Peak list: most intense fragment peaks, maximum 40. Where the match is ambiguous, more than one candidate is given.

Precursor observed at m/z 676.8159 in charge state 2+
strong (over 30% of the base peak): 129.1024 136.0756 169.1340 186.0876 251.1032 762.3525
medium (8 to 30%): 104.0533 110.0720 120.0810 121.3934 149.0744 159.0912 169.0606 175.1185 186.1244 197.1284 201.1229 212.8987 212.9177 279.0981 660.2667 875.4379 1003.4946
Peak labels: 175.1185 y1 +R; 762.3525 y6; 875.4379 y7 +L; 1003.4946 y9 +GA; 279.0981 b2 +DY; 251.1032 a2; 186.0876 int GQ; 136.0756 imm Y; 159.0912 imm W
First choice: DYAGALGQESWR
Match confidence: 90%
Modifications: none
Formula: C59H85N17O20
Backbone bonds with an ion: 5 of 11
Neutral mass: 1351.617 Da

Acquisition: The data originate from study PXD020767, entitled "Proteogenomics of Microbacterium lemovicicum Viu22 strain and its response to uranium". The sample derives from Microbacterium sp. LEw-1055. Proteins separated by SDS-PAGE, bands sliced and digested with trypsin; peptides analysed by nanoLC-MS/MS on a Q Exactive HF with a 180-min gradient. Sample details: strain: Viu22. Digest: trypsin. Measurements were performed with Q Exactive HF as the instrument.